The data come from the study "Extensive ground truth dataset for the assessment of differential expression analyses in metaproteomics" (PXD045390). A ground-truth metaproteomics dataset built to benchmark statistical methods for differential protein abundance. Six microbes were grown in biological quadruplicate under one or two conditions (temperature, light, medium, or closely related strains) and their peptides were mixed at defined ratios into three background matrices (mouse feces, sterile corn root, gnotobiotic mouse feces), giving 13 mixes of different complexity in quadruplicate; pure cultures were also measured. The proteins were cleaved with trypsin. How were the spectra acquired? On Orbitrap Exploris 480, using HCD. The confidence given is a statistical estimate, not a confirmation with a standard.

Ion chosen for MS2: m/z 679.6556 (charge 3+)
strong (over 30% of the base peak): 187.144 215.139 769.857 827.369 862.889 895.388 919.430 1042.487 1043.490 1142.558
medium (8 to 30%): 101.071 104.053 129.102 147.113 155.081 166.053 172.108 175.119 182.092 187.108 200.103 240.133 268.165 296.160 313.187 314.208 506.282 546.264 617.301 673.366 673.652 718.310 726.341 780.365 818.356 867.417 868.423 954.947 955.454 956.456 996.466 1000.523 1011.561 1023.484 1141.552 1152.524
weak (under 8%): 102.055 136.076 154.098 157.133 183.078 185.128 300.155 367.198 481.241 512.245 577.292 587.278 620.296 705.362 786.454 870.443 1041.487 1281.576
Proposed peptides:
* QALADSGLEEKDYAQNER (prob. 0.50)
* QAIADSGLEEKDYAQNER (prob. 0.50)
Leucine and isoleucine cannot be told apart here.
Matched peaks, taking the likeliest candidate: 101.071 is a1, 102.055 is imm E, 136.076 is imm Y, 157.133 is internal AL-CO, 172.108 is a2, 175.119 is y1, 182.092 is b2-H2O, 183.078 is b2-NH3, 185.128 is internal AL, 200.103 is b2, 296.160 is b3-NH3, 300.155 is internal LAD, 313.187 is b3, 367.198 is b4-NH3, 481.241 is b5-H2O, 512.245 is y8++, 546.264 is y4, 617.301 is y5, 620.296 is b12-H2O++, 673.652 is prec-H2O+++, 726.341 is y12++, 769.857 is y13++, 780.365 is y6, 818.356 is y14-H2O++, 827.369 is y14++, 862.889 is y15++, 895.388 is y7, 919.430 is y16++, 954.947 is y17++, 996.466 is b10-H2O, 1023.484 is y8, 1142.558 is b11, 1152.524 is y9, 1281.576 is y10